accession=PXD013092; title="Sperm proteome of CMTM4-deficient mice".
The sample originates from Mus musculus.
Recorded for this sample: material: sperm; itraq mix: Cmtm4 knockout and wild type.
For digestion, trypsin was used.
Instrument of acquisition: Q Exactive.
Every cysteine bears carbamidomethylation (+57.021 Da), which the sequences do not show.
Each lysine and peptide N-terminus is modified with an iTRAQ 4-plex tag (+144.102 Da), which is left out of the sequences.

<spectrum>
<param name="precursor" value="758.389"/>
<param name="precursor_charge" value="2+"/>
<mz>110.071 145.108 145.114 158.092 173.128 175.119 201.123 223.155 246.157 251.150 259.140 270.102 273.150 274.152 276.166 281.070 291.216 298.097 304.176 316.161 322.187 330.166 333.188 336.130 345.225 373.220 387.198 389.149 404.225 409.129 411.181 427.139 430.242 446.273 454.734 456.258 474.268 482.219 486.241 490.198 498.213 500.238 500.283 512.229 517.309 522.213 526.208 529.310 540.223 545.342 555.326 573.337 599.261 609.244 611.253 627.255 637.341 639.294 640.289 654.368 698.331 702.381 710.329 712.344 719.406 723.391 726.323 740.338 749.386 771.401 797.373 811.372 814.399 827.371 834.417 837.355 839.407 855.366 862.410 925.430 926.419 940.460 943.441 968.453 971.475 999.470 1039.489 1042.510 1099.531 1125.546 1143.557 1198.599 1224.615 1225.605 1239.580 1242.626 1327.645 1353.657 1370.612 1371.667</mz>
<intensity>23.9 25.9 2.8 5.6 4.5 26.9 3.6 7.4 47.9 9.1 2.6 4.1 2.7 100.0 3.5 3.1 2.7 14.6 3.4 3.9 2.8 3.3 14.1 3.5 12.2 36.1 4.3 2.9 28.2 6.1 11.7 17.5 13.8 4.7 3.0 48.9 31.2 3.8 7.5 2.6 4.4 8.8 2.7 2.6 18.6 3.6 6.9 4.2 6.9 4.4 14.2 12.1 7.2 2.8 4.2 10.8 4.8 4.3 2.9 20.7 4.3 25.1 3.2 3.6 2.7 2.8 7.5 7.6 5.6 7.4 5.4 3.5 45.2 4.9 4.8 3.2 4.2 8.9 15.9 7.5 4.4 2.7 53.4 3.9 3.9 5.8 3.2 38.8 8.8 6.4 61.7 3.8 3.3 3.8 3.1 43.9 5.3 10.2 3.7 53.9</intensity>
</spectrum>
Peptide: EVTVECHIAGTR (99%)
Modified residues: only the fixed ones
Theoretical neutral mass: 1514.7633 Da
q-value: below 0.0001
Protein: Sodium/potassium-transporting ATPase subunit beta-3 (Atp1b3, P97370)
Location: 244-255
Order taken from the database: none
Fragment assignments: 274.152 b1; 1143.557 y10; 943.441 y8; 456.258 b3-H2O; 246.157 a1; 814.399 y7; 1242.626 y11; 1042.510 y9; 373.220 b2; 474.268 b3; 404.225 y4; 175.119 y1; 145.108 intact tag; 702.381 b5; 110.071 imm. H; 654.368 y6; 517.309 y5; 427.139 int(ECH); 862.410 b6; 298.097 int(CH); 555.326 b4-H2O; 333.188 y3; 345.225 a2; 573.337 b4; 411.181 int(CHI); 251.150 int(HI); 500.238 b7(2+); 925.430 y8-H2O; 223.155 int(HI-CO); 526.208 int(VECH); 540.223 int(ECHI); 1125.546 y10-H2O; 409.129 int(ECH-H2O); 999.470 b7; 749.386 precursor-H2O(2+); 158.092 y1-NH3; 797.373 y7-NH3; 834.417 a6; 637.341 y6-NH3; 446.273 a3; 173.128 int(VT-CO); 926.419 y8-NH3; 545.342 a4; 387.198 y4-NH3; 270.102 int(CH-CO); 971.475 a7; 316.161 y3-NH3; 1225.605 y11-NH3; 482.219 int(CHIA); 201.123 int(VT); 276.166 y2; 1224.615 y11-H2O; 330.166 int(TVE); 389.149 int(VEC); 322.187 int(HIA); 500.283 y5-NH3; 490.198 int(TVEC); 259.140 y2-NH3